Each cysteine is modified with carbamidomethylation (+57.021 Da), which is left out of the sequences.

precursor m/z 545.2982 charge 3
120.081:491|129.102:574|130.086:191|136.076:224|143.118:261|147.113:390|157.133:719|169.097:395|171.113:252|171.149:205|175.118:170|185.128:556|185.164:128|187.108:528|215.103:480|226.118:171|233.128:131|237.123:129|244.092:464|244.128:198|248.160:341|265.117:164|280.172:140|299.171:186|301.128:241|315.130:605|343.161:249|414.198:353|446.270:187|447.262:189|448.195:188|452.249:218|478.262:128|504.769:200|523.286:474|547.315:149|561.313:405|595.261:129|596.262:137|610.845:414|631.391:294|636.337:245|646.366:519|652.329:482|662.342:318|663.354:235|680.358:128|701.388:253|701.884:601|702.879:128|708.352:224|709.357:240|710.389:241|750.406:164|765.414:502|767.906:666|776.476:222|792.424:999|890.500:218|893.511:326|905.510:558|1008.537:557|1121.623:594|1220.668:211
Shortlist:
1. VDQAVLDKLEAGFTK	0.99
Mods: none | Elemental formula: C73H120N18O24 | Calculated monoisotopic mass: 1632.8723 Da | Precursor mass error: +0.3 ppm | Cleavages seen: 13 of 14 | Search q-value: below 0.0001
Identified fragments:
- y1+, 147.113
- y2+, 248.160
- y4+, 452.249
- y5+, 523.286
- y6+, 652.329
- y7+, 765.414
- y8+, 893.511
- y8++, 447.262
- y9+, 1008.537
- y9++, 504.769
- y10+, 1121.623
- y10++, 561.313
- y11++, 610.845
- y12++, 646.366
- y13++, 710.389
- y14++, 767.906
- b2+, 215.103
- b3+, 343.161
- b4+, 414.198
- y1-H2O+, 129.102
- y1-NH3+, 130.086
- y13-H2O++, 701.388
- y13-NH3++, 701.884
- a2+, 187.108
- int(AV-CO), 143.118
- int(AV), 171.113
- int(DQ), 244.092
- int(DK), 244.128
- int(QAV), 299.171
- int(DQA), 315.130
- imm. F, 120.081
Likely co-fragmented peptide: YHFFLPYDTTAVR [z=3] - y1+ 175.118, b2+ 301.128, y4+ 446.270, b3+ 448.195, y5+ 547.315, y6+ 662.342, b5+ 708.352

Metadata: Species of origin: Nasonia vitripennis. Digestion: trypsin. Tandem mass spectra were obtained on Q Exactive HF.